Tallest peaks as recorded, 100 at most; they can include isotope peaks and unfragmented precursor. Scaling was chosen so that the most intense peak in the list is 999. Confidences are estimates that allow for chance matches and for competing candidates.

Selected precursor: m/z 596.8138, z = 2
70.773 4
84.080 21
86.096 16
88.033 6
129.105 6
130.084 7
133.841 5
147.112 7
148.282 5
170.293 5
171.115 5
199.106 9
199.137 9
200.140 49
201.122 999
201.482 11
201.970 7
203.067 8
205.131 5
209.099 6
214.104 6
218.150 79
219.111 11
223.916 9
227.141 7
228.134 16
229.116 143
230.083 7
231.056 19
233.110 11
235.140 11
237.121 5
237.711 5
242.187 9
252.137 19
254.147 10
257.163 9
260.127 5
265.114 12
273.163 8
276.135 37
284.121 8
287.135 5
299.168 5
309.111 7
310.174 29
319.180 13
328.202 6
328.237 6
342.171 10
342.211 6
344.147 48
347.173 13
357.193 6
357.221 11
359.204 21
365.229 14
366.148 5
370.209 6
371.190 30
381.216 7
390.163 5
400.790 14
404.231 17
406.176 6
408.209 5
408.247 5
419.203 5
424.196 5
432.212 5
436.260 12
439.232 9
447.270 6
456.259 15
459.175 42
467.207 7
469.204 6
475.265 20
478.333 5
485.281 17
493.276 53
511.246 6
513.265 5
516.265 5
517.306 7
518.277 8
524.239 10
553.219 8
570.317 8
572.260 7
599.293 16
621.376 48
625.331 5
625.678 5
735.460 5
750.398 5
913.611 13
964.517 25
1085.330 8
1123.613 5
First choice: N(deam)IDDLKGAFAK
Match confidence: secure, 98%
Formula: C53H85N13O18; Calculated monoisotopic mass: 1191.6136 Da; Intensity explained: 70%
Peak labels: a2 at 201.122, b2 at 229.116, y2 at 218.150, y5 at 493.276, y2-H2O at 200.140, y6 at 621.376, b3 at 344.147, b4 at 459.175, int(GAF) at 276.135, y9 at 964.517, immonium K-NH3 at 84.080, int(KGAF) at 404.231, immonium L/I at 86.096, int(GAFA) at 347.173, y4 at 436.260, b6-NH3^2 at 342.171, int(LK) at 242.187, int(KGA) at 257.163, b5 at 572.260, y1 at 147.112

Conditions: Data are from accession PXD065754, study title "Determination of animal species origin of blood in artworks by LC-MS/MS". Experimental condition: extract: tryptic peptide digest. For digestion, trypsin was used. The instrument used was timsTOF HT.